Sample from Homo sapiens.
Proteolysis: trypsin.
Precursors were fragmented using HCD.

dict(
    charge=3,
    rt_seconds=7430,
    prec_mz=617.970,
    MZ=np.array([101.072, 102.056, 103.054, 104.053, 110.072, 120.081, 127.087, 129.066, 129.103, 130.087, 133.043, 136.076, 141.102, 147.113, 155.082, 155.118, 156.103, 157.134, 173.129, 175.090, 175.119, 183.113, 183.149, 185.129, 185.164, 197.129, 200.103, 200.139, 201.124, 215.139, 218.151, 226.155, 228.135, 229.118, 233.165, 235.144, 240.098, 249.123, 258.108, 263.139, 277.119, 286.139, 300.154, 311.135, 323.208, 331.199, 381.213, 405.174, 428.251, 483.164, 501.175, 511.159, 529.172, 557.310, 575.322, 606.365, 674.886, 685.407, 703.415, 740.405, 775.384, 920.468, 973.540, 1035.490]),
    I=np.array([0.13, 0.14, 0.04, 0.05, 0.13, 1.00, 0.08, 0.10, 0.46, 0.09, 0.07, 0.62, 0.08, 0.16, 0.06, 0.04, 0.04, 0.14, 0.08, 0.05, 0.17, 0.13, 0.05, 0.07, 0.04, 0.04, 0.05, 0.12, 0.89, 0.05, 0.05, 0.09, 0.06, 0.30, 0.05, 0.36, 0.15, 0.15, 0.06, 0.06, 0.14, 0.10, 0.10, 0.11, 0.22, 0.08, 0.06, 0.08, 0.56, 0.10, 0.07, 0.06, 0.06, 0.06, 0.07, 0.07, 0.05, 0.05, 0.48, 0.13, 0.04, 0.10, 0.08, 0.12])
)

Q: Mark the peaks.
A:
mz,ion
147.113,y1
218.151,y2
381.213,y3
606.365,y5
703.415,y6
920.468,y8
1035.490,y9
229.118,b2
129.103,y1-H2O
130.087,y1-NH3
200.139,y2-H2O
201.124,a2
157.134,int. AL-CO
185.129,int. AL
200.103,int. QA
226.155,int. PK
240.098,int. EQ-H2O
249.123,int. FE-CO
258.108,int. EQ
277.119,int. FE
286.139,int. LDG
300.154,int. ALD
323.208,int. PPK
557.310,int. PPKYA
101.072,imm. Q
102.056,imm. E
120.081,imm. F
133.043,imm. C(cam)
136.076,imm. Y

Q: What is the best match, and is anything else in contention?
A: {"DLFEQALDGC[Carbamidomethyl]PPKYAK": "almost certain"}